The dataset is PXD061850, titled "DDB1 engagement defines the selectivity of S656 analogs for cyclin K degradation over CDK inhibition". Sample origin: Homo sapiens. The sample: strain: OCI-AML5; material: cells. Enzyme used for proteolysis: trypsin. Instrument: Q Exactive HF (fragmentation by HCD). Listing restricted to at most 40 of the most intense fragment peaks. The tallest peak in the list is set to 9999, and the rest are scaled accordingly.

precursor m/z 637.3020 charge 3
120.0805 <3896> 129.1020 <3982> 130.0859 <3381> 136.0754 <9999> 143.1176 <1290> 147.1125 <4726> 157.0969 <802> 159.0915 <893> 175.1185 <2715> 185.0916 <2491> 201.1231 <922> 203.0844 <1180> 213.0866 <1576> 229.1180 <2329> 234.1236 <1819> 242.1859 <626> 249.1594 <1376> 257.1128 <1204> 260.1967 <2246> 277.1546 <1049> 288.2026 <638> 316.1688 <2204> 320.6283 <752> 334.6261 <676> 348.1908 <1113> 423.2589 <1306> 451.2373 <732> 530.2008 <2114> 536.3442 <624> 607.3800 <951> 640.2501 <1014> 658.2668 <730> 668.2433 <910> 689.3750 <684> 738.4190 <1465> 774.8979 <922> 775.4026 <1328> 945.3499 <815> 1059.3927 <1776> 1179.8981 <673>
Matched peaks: 129.10 y1-H2O+, 130.09 y1-NH3+, 136.08 immonium Y, 147.11 y1+, 203.08 int(MA), 229.12 a2+, 242.19 y2-H2O+, 249.16 int(LY-CO), 257.11 b2+, 260.20 y2+, 277.15 int(LY), 316.17 int(IMA), 334.63 b5++, 348.19 int(ALY), 423.26 y3+, 530.20 b8++, 536.34 y4+, 607.38 y5+, 640.25 a5+, 668.24 b5+, 738.42 y6+, 945.35 b7+, 1059.39 b8+
Candidate: [+26.0157]-TEC[+57.0215]NHYNNIMALYLK [85%] or anything else [15%]
Monoisotopic mass: 1908.8862 Da | Mass error: -1.1 ppm | Explained intensity: 67% | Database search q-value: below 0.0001 | Protein match: DNA damage-binding protein 1 (DDB1, Q16531) | Position in protein: 901-915 | Protein's organism: Homo sapiens | Stretches of unproven order: T1-E2, C3-H5, Y6-N7